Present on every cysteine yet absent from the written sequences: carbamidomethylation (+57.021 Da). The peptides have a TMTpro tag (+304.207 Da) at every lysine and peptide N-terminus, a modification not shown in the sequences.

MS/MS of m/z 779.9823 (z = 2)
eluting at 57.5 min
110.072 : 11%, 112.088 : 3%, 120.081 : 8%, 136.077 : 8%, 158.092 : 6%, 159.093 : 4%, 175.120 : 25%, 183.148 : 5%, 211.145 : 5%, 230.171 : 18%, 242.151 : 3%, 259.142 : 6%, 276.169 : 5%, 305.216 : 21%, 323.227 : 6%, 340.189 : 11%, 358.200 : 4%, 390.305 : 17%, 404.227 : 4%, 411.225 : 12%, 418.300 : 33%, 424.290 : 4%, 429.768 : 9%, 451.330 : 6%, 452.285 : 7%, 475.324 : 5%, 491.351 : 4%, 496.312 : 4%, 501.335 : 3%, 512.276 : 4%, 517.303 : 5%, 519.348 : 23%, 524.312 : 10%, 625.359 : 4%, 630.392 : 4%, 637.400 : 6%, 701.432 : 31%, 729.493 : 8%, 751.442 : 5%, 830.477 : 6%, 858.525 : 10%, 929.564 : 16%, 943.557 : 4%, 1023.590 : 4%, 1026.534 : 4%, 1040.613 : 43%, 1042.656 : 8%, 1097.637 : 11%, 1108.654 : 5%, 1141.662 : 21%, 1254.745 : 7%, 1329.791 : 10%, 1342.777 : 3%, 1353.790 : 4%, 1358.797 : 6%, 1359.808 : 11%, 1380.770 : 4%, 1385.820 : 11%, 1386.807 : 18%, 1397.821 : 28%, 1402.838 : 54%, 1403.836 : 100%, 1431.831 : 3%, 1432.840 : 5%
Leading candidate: LTPLEALLQTR
P(correct): 0.99
Modified residues: only the fixed ones
Elemental formula: C64[13C]7H124N16[15N]2O20
Calculated monoisotopic mass: 1557.9415 Da
Bond coverage: 10 of 10
From protein: Dual E2 ubiquitin-conjugating enzyme/E3 ubiquitin-protein ligase BIRC6 (Birc6, O88738)
Neutral mass: 1557.950 Da
Residues whose order the peaks leave open: none
Explained peaks: 112.088 = R-NH3 immonium | 158.092 = y1-NH3 | 175.120 = y1 | 259.142 = y2-NH3 | 276.169 = y2 | 305.216 = tag ion | 340.189 = internal-PLE | 390.305 = a1 | 404.227 = y3 | 411.225 = internal-PLEA | 418.300 = b1 | 491.351 = a2 | 501.335 = b2-H2O | 519.348 = b2 | 524.312 = internal-PLEAL | 630.392 = y5 | 701.432 = y6 | 729.493 = b4 | 830.477 = y7 | 858.525 = b5 | 929.564 = b6 | 943.557 = y8 | 1023.590 = y9-NH3 | 1040.613 = y9 | 1042.656 = b7 | 1141.662 = y10

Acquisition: This one is from Mus musculus. Sample conditions: material: medial prefrontal cortex. Proteins were proteolysed with trypsin. These spectra were measured on Orbitrap Fusion Lumos.